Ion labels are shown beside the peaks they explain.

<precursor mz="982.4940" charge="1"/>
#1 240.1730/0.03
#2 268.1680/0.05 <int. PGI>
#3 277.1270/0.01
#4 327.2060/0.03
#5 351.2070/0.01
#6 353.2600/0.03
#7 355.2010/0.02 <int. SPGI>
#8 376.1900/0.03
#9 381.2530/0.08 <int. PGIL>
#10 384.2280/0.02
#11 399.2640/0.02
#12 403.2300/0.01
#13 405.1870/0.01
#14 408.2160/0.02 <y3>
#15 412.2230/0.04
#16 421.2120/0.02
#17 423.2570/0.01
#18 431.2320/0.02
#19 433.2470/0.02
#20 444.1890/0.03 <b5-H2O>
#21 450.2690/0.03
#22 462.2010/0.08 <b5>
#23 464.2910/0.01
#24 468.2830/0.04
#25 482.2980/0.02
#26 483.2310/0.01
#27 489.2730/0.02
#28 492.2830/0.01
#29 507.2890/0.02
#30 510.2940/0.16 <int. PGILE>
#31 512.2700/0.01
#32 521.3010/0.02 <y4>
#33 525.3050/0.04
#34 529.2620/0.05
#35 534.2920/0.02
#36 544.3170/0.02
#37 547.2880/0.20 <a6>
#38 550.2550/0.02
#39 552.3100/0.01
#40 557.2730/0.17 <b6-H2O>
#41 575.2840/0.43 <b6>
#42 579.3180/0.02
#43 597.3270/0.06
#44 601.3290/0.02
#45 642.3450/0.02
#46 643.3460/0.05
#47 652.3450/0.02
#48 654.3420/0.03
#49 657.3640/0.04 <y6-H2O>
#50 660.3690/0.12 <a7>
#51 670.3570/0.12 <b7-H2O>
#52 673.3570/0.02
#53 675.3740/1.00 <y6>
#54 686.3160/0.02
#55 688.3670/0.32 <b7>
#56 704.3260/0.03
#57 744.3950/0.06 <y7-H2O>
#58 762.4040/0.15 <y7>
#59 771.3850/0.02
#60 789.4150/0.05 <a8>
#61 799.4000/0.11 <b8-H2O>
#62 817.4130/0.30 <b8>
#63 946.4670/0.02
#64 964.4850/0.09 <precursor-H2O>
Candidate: YGSPGILEF
Match probability: 99%
PTMs: none; Formula: C47H67N9O14; Precursor error: +6.1 ppm; Intensity explained: 79%; Bonds covered: 6 of 8; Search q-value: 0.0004; Neutral mass: 981.487 Da; Stretches of unproven order: Y1-G2, P4-G5

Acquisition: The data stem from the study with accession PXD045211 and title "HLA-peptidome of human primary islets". The specimen is from Homo sapiens. Conditions of this sample: material: pancreatic islets; clinical group: non-diabetic donor; treatment: none (untreated); extract: HLA class I-bound peptides (W6/32 immunoprecipitation). Enzyme field: none; sample not digested. Instrument: timsTOF SCP.